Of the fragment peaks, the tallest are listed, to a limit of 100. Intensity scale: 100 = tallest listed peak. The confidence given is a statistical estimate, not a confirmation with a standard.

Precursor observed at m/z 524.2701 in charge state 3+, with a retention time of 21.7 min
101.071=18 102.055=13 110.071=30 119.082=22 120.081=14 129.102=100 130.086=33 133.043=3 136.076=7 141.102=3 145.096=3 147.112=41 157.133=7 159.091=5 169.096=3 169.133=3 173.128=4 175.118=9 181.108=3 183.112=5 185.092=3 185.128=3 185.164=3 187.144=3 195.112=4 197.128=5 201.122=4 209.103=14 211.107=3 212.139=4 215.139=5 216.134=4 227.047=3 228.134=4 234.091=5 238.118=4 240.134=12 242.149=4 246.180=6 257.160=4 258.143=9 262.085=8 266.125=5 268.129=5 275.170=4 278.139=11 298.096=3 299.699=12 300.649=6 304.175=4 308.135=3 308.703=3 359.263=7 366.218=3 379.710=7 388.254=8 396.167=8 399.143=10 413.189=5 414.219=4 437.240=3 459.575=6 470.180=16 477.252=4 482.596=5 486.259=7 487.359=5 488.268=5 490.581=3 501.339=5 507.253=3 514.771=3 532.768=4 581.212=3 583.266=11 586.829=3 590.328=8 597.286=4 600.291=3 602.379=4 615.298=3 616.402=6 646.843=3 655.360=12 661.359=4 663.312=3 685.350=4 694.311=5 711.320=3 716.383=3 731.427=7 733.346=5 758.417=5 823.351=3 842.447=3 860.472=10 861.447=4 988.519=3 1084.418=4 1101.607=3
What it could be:
1) TC(+57.02)HALQEDEKLVK - 0.99
Modified residues: carbamidomethylation on C2
Error: +4.1 ppm
Backbone bonds with an ion: 12 of 12
Protein: Cilia- and flagella-associated protein 91 (CFAP91, Q7Z4T9)
Location: 528-540
Taxon: Homo sapiens
Measured neutral mass: 1569.788 Da
Fragment assignments:
Imm-Q: 101.071
Imm-E: 102.055
Imm-H: 110.071
y1-H2O: 129.102
y1-NH3: 130.086
Imm-C(cam): 133.043
y1: 147.112
a2: 234.091
y2: 246.180
b2: 262.085
y5-H2O^2: 299.699
y5^2: 308.703
y3: 359.263
y6^2: 366.218
b3: 399.143
y11^3: 437.240
b4: 470.180
y8-NH3^2: 486.259
y4: 487.359
y12^3: 490.581
b5: 583.266
y10^2: 586.829
y5: 616.402
y11-NH3^2: 646.843
y11^2: 655.360
b11^2: 663.312
b6: 711.320
y6: 731.427
y7-H2O: 842.447
y7: 860.472
y8: 988.519
b9: 1084.418
y9: 1101.607

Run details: The sample was taken from Homo sapiens. The proteins underwent trypsin digestion. The technique used to fragment the peptides was HCD.